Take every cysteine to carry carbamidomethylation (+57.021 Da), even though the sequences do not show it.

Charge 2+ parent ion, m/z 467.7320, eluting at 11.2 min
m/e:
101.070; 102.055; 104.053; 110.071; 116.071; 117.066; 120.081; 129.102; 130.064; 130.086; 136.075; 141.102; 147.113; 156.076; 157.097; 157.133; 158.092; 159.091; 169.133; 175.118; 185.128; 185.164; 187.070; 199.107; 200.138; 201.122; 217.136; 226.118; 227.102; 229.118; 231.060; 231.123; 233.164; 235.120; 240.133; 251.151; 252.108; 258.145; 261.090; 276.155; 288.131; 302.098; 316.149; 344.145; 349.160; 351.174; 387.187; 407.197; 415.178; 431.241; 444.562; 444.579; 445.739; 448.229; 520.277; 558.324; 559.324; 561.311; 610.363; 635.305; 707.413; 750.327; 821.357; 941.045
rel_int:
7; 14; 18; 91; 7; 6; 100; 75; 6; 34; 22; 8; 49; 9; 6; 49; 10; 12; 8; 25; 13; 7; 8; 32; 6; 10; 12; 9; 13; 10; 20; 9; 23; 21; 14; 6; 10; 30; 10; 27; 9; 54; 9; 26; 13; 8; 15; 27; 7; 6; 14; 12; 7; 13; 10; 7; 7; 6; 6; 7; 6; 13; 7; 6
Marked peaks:
147.11	y1
276.16	y2
407.20	y3
520.28	y4
635.31	y5
750.33	y6
821.36	y7
185.13	b2
415.18	b4
129.10	y1-H2O
130.09	y1-NH3
258.15	y2-H2O
157.13	a2
387.19	a4
302.10	int(ADD)
344.15	int(DDL)
102.06	imm E
104.05	imm M
Plausible peptides:
- LADDLMEK, 95%
Modifications: none | Elemental formula: C39H67N9O15S | Calculated mass: 933.4477 Da | Matched intensity: 42% | Bond coverage: 7 of 7 | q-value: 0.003 | Observed mass: 933.449 Da | Residues the ladder does not order: none

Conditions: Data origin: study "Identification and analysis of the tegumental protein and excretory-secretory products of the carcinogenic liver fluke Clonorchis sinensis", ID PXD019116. Organisms in this study: Rattus norvegicus and Clonorchis sinensis. Conditions of this sample: time: adult stage. Digestion of the proteins employed trypsin. The mass spectrometer used for acquisition was LTQ Orbitrap Elite.